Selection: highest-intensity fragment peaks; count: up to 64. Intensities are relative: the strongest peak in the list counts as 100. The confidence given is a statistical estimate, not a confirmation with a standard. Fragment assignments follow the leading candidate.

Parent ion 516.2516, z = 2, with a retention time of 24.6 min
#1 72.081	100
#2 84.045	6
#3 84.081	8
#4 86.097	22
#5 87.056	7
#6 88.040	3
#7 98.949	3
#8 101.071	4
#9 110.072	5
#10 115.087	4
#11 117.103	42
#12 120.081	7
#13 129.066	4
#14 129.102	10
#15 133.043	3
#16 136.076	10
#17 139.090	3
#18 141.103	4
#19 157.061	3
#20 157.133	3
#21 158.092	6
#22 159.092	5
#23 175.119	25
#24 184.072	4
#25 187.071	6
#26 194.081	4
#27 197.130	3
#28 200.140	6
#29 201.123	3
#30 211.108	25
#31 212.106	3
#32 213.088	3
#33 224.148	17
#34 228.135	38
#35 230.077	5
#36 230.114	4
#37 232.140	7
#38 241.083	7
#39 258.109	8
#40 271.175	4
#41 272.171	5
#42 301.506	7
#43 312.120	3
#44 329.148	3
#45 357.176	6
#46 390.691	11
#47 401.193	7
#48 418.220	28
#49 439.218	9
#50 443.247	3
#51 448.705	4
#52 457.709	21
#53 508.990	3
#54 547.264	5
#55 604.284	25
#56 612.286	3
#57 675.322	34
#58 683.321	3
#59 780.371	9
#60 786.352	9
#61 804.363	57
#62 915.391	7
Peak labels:
- 72.081: Imm-V
- 84.045: Imm-E-H2O
- 101.071: Imm-Q
- 129.066: int. AG
- 158.092: y(1)-NH3
- 159.092: Imm-W
- 175.119: y(1)
- 187.071: int. GE
- 200.140: a(2)
- 211.108: b(2)-NH3
- 228.135: b(2)
- 230.114: int. QE-CO
- 232.140: y(2)
- 258.109: int. QE
- 329.148: int. QEA
- 357.176: b(3)
- 401.193: y(3)-NH3
- 418.220: y(3)
- 457.709: y(8)-H2O^2
- 547.264: y(4)
- 604.284: y(5)
- 675.322: y(6)
- 786.352: y(7)-H2O
- 804.363: y(7)
- 915.391: y(8)-NH3
Shortlist:
- VQEAGEWGR (confidence 0.99)
Precursor error: +5.3 ppm | Share of listed intensity explained: 64% | Neutral mass: 1030.489 Da | Residues the ladder does not order: V1-Q2

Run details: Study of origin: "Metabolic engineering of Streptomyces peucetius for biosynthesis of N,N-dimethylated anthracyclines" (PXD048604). The sample was prepared from Streptomyces peucetius subsp. caesius. Enzyme used for proteolysis: trypsin. Measured on Q Exactive HF (HCD).